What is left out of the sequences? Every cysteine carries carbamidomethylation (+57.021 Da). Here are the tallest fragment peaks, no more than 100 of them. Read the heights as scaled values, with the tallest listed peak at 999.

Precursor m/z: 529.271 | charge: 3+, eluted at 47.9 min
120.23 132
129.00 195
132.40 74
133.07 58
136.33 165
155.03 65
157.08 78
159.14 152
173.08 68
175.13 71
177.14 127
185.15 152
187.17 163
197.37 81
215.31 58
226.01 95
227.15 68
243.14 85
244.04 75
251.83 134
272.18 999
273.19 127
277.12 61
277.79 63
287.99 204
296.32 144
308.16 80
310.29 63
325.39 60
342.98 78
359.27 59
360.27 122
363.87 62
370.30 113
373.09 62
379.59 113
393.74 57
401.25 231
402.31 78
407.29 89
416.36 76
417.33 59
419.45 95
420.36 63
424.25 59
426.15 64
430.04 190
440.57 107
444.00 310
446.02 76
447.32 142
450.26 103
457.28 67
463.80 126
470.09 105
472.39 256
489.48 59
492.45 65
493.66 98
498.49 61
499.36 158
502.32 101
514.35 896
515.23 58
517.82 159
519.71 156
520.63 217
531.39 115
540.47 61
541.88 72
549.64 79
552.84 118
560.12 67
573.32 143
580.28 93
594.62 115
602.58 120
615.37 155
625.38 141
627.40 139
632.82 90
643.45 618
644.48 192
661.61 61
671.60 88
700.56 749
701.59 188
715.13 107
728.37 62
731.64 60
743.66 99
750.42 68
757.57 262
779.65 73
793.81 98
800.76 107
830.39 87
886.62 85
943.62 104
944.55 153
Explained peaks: 175.13: y1 | 272.18: y2 | 370.30: b6-H2O^2 | 401.25: y3 | 402.31: y3+i | 444.00: b7^2 | 472.39: y8^2 or b8^2 | 502.32: a4 | 514.35: y4 | 515.23: y4+i | 625.38: b5-H2O or y5-H2O | 643.45: y5 or b5 | 700.56: y6 | 701.59: y6+i | 943.62: b8 or y8
Match: MRELINEGELEPR 99%
Mods: none
Monoisotopic mass: 1584.7930 Da
Matched intensity: 36%
Bond coverage: 5 of 12
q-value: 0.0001
Order not fixed by the main ion series: M1-E7, G8-E9

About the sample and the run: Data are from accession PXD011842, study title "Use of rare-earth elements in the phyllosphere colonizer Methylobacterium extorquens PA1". Species of origin: Methylorubrum extorquens PA1. Sample conditions: strain: PA1; material: bacterial cells. Digestion protease: trypsin. MS instrument: Orbitrap Fusion | fragmentation: HCD. Expect fragment mass errors of up to 0.5 m/z.